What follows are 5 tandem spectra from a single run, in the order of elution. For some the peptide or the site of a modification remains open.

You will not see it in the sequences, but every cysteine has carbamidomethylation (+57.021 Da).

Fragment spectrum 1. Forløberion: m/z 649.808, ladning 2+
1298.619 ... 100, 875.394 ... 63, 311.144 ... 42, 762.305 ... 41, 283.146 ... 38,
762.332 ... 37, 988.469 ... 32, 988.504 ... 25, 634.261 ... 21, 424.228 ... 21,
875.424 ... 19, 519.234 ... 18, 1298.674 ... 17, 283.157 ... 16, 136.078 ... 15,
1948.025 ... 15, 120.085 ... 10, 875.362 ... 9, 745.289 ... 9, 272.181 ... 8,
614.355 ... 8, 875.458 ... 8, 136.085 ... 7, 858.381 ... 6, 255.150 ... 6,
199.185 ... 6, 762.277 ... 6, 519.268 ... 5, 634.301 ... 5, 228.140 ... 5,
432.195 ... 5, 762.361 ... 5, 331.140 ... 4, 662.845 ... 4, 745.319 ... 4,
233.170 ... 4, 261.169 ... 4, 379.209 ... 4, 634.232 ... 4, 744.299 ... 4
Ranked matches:
* YFIIQDSCPR (99%)
Calculated monoisotopic mass: 1297.6125 Da | Source protein: Uromodulin (Umod, Q91X17) | Location: 521-530
Peaks accounted for:
* 875.394 = y7
* 311.144 = b2
* 283.146 = a2
* 762.332 = y6
* 988.504 = y8
* 634.261 = y5
* 424.228 = b3
* 519.234 = y4
* 136.078 = imm. Y
* 745.289 = y6-NH3
* 858.381 = y7-NH3
* 255.150 = y2-NH3
* 432.195 = y3
* 744.299 = y6-H2O

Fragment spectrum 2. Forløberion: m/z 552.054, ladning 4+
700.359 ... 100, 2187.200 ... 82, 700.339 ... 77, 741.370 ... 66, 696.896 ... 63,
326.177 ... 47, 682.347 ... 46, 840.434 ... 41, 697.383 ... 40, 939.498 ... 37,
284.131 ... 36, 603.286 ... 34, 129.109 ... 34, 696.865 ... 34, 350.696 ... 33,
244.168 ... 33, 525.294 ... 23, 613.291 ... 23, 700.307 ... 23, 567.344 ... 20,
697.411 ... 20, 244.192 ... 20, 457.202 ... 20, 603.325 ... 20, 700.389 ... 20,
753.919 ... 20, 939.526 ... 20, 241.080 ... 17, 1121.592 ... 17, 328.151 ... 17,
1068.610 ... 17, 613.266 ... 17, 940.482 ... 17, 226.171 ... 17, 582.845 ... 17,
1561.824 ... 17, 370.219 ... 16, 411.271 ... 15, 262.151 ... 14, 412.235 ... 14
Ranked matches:
* KPADITDVVKPIDLPTEEPK (90%)
Calculated monoisotopic mass: 2204.1940 Da
Peaks accounted for:
* 700.359 = y6
* 741.370 = b7
* 696.896 = b13++
* 326.177 = PID internal
* 682.347 = y6-H2O
* 840.434 = b8
* 244.168 = y2
* 525.294 = b5
* 613.291 = PADITD internal
* 939.526 = b9
* 1121.592 = y10-NH3
* 328.151 = PTE internal
* 582.845 = b11++
* 1561.824 = y14-H2O

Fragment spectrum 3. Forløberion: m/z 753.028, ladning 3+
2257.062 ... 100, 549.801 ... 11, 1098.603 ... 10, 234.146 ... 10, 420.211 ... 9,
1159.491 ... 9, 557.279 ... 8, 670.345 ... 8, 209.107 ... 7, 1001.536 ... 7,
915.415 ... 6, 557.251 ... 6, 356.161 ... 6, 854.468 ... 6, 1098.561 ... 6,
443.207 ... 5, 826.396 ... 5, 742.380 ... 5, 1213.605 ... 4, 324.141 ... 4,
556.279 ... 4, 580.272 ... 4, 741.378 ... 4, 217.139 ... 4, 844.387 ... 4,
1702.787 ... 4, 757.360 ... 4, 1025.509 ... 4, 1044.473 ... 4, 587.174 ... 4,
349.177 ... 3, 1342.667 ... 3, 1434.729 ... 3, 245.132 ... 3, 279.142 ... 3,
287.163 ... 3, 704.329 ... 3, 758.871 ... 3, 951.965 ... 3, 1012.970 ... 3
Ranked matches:
* AHFSISNSAEDPFIAIHADSK (99%)
Calculated monoisotopic mass: 2256.0811 Da
Peaks accounted for:
* 549.801 = y10++
* 1098.603 = y10
* 234.146 = y2
* 420.211 = y4
* 1159.491 = b11
* 670.345 = y6
* 209.107 = b2
* 1001.536 = y9
* 915.415 = b9
* 854.468 = y8
* 443.207 = b4
* 826.396 = b8-H2O
* 1213.605 = y11
* 556.279 = b5
* 741.378 = y7
* 844.387 = b8
* 757.360 = b7
* 1044.473 = b10
* 349.177 = y3
* 1342.667 = y12
* 279.142 = y5++
* 758.871 = b14++

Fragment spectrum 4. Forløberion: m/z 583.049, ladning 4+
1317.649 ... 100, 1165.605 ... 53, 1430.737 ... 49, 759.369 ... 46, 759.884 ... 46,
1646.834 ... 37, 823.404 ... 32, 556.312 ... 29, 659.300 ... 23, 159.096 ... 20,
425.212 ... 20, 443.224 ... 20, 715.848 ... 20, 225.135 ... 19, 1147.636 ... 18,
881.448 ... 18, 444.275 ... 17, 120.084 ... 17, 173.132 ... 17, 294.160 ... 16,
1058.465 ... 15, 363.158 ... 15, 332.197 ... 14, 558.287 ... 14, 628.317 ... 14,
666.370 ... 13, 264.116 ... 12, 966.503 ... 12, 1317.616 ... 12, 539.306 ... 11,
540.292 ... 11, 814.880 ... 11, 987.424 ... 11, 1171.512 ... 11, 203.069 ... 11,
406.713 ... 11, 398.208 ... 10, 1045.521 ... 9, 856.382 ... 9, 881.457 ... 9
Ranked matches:
* QISNLQQSISDAEQRGENALK (90%)
Calculated monoisotopic mass: 2328.1670 Da | Source protein: Keratin, type II cytoskeletal 1 (KRT1, P04264) | Location: 418-438
Peaks accounted for:
* 1317.649 = y12
* 1430.737 = y13
* 759.369 = y14++
* 823.404 = y15++
* 556.312 = b5
* 425.212 = b4-H2O
* 443.224 = b4
* 881.448 = b8-H2O
* 558.287 = y10++
* 666.370 = b6-H2O

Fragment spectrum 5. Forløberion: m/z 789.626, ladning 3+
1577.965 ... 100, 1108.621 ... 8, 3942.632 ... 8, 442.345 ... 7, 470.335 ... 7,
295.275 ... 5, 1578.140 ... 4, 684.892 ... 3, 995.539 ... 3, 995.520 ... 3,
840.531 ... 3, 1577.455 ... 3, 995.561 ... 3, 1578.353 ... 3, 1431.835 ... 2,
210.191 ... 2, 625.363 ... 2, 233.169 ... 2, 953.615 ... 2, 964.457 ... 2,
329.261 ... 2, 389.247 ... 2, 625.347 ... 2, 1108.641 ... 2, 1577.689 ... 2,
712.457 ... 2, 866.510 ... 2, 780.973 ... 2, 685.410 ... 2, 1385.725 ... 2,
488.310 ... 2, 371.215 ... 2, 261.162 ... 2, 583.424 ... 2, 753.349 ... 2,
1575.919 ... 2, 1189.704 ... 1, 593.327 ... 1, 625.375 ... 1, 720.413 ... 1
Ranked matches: no reliable match

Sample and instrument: Origin (species): Mus musculus. The study identifies urinary proteins that rise when proximal tubular endocytic uptake via megalin is lost. Urine from conditional megalin knockout mice was compared with control mice, and urine from cilastatin-treated C57BL/6J mice with vehicle-treated mice, with four mice per group and two injections per sample. Mouse urinary proteins analysed by semiquantitative LC-MS/MS on a TripleTOF 5600. Recorded for this sample: material: urine. Proteins were subjected to digestion with trypsin. The measurements were made on TripleTOF 5600.